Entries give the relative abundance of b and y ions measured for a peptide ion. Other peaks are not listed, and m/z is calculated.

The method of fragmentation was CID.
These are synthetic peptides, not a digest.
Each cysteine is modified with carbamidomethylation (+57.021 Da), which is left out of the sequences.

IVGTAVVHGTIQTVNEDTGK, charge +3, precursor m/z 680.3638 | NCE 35
204.134  1 (y2+)
213.160  3 (b2+)
270.181  1 (b3+)
275.129  1 (y5++)
305.182  1 (y3+)
332.151  1 (y6++)
371.229  1 (b4+)
381.685  1 (y7++)
389.235  1 (b8++)
420.209  1 (y4+)
432.209  1 (y8++)
442.266  1 (b5+)
468.269  1 (b10++)
496.238  3 (y9++)
524.811  2 (b11++)
541.334  1 (b6+)
549.251  5 (y5+)
552.780  2 (y10++)
588.840  6 (b12++)
603.304  1 (y11++)
631.815  3 (y12++)
639.364  3 (b13++)
640.403  3 (b7+)
663.294  14 (y6+)
688.898  1 (b14++)
700.344  1 (y13++)
745.920  1 (b15++)
749.878  6 (y14++)
762.363  3 (y7+)
777.462  2 (b8+)
799.413  5 (y15++)
810.441  1 (b16++)
834.931  5 (y16++)
863.411  5 (y8+)
867.955  1 (b17++)
885.455  4 (y17++)
913.966  100 (y18++)
918.479  3 (b18++)
935.531  3 (b10+)
946.989  2 (b19++)
963.500  11 (y19++)
991.469  3 (y9+)
1048.615  2 (b11+)
1104.553  1 (y10+)
1176.674  1 (b12+)
1205.601  1 (y11+)
1262.622  1 (y12+)
1277.721  1 (b13+)
1376.790  1 (b14+)
1399.681  1 (y13+)
1498.750  1 (y14+)

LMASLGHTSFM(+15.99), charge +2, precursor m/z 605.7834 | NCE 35
245.132  28 (b2+)
313.122  25 (y2+)
316.169  14 (b3+)
319.634  1 (y5++)
348.145  1 (y6++)
400.154  5 (y3+)
403.201  9 (b4+)
406.210  1 (b8++)
448.203  2 (y8++)
483.721  38 (y9++)
501.201  12 (y4+)
516.285  20 (b5+)
523.260  4 (b10++)
549.241  17 (y10++)
573.307  32 (b6+)
638.260  7 (y5+)
695.282  84 (y6+)
710.365  11 (b7+)
808.366  29 (y7+)
811.413  10 (b8+)
895.398  44 (y8+)
898.445  28 (b9+)
966.435  100 (y9+)
1045.514  49 (b10+)
1097.475  3 (y10+)

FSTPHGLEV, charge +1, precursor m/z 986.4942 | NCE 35
336.155  1 (b3+)
360.213  1 (y3+)
417.234  1 (y4+)
433.208  1 (b4+)
554.293  19 (y5+)
570.267  18 (b5+)
627.289  7 (b6+)
651.346  100 (y6+)
740.373  45 (b7+)
752.394  11 (y7+)
839.426  5 (y8+)
869.415  89 (b8+)

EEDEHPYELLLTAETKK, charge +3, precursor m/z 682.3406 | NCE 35
259.092  4 (b2+)
275.208  3 (y2+)
288.671  1 (y5++)
320.614  1 (b5++)
339.195  24 (y6++)
374.119  3 (b3+)
376.255  23 (y3+)
395.737  27 (y7++)
452.279  1 (y8++)
503.162  3 (b4+)
505.298  24 (y4+)
571.735  13 (b9++)
573.342  9 (y10++)
576.335  54 (y5+)
628.278  17 (b10++)
640.221  17 (b5+)
654.874  8 (y11++)
677.383  71 (y6+)
703.401  100 (y12++)
735.343  7 (b12++)
737.274  1 (b6+)
771.930  69 (y13++)
790.467  82 (y7+)
835.383  10 (b14++)
836.451  23 (y14++)
893.965  69 (y15++)
903.551  19 (y8+)
958.486  7 (y16++)
1016.635  7 (y9+)
1029.380  6 (b8+)
1142.464  14 (b9+)
1145.678  3 (y10+)
1255.548  11 (b10+)
1308.741  1 (y11+)
1368.632  2 (b11+)
1405.794  1 (y12+)
1671.895  1 (y14+)

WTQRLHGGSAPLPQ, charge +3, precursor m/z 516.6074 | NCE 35
147.076  1 (y1+)
244.129  17 (y2+)
288.134  1 (b2+)
343.193  1 (b5++)
357.213  1 (y3+)
411.722  1 (b6++)
416.193  1 (b3+)
440.233  1 (b7++)
454.266  1 (y4+)
525.303  1 (y5+)
547.778  1 (b10++)
566.815  1 (y11++)
572.294  1 (b4+)
596.305  1 (b11++)
612.335  1 (y6+)
630.844  1 (y12++)
652.847  100 (b12++)
669.357  1 (y7+)
681.368  1 (y13++)
685.378  1 (b5+)
701.373  5 (b13++)
726.378  1 (y8+)
822.437  1 (b6+)
863.437  1 (y9+)
879.458  1 (b7+)
936.480  1 (b8+)
1023.512  1 (b9+)
1094.549  1 (b10+)

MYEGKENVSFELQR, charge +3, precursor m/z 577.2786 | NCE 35
175.119  1 (y1+)
208.634  1 (y3++)
273.156  1 (y4++)
295.111  15 (b2+)
303.178  5 (y2+)
305.139  1 (b5++)
346.690  7 (y5++)
369.660  1 (b6++)
390.206  8 (y6++)
416.262  16 (y3+)
424.154  7 (b3+)
426.681  2 (b7++)
439.740  1 (y7++)
476.216  18 (b8++)
481.175  2 (b4+)
496.762  1 (y8++)
519.732  19 (b9++)
545.304  26 (y4+)
561.283  7 (y9++)
593.266  3 (b10++)
609.270  2 (b5+)
625.330  1 (y10++)
653.841  23 (y11++)
657.787  8 (b11++)
692.373  35 (y5+)
714.329  3 (b12++)
718.362  100 (y12++)
738.313  1 (b6+)
778.359  4 (b13++)
779.405  38 (y6+)
799.894  57 (y13++)
852.356  6 (b7+)
878.473  1 (y7+)
951.424  9 (b8+)
992.516  1 (y8+)
1038.456  4 (b9+)
1121.559  1 (y9+)
1185.525  1 (b10+)
1306.675  1 (y11+)
1314.567  1 (b11+)

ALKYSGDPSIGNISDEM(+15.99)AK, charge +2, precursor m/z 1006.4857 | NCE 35
313.223  1 (b3+)
365.185  1 (y3+)
460.230  1 (b9++)
476.287  6 (b4+)
490.721  1 (y9++)
494.228  5 (y4+)
545.282  1 (b11++)
547.263  1 (y10++)
563.319  3 (b5+)
602.304  1 (b12++)
609.255  1 (y5+)
620.340  1 (b6+)
639.306  1 (y12++)
696.287  5 (y6+)
702.362  1 (b14++)
725.330  1 (y14++)
735.367  60 (b7+)
809.371  2 (y7+)
832.420  1 (b8+)
850.378  1 (y16++)
897.914  1 (b17++)
914.425  10 (y17++)
919.452  2 (b9+)
923.414  2 (y8+)
970.967  2 (y18++)
980.435  12 (y9+)
1032.536  7 (b10+)
1089.557  1 (b11+)
1093.519  2 (y10+)
1180.551  1 (y11+)
1203.600  2 (b12+)
1277.604  100 (y12+)
1316.684  4 (b13+)
1392.631  2 (y13+)
1403.717  2 (b14+)
1449.653  4 (y14+)
1518.743  7 (b15+)
1536.685  7 (y15+)
1647.786  1 (b16+)
1699.748  4 (y16+)
1794.821  1 (b17+)
1827.843  1 (y17+)
1865.859  1 (b18+)

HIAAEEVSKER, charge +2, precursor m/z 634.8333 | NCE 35
251.150  22 (b2+)
304.162  11 (y2+)
322.187  3 (b3+)
326.158  1 (b6++)
374.203  2 (y6++)
375.693  1 (b7++)
393.224  3 (b4+)
419.209  1 (b8++)
432.257  2 (y3+)
438.725  1 (y7++)
474.243  1 (y8++)
483.256  1 (b9++)
509.762  4 (y9++)
519.289  5 (y4+)
522.267  5 (b5+)
547.777  6 (b10++)
566.304  20 (y10++)
618.357  14 (y5+)
651.310  4 (b6+)
747.400  9 (y6+)
750.378  4 (b7+)
837.410  3 (b8+)
876.442  9 (y7+)
947.479  15 (y8+)
965.505  2 (b9+)
1018.516  100 (y9+)
1094.548  4 (b10+)
1131.600  5 (y10+)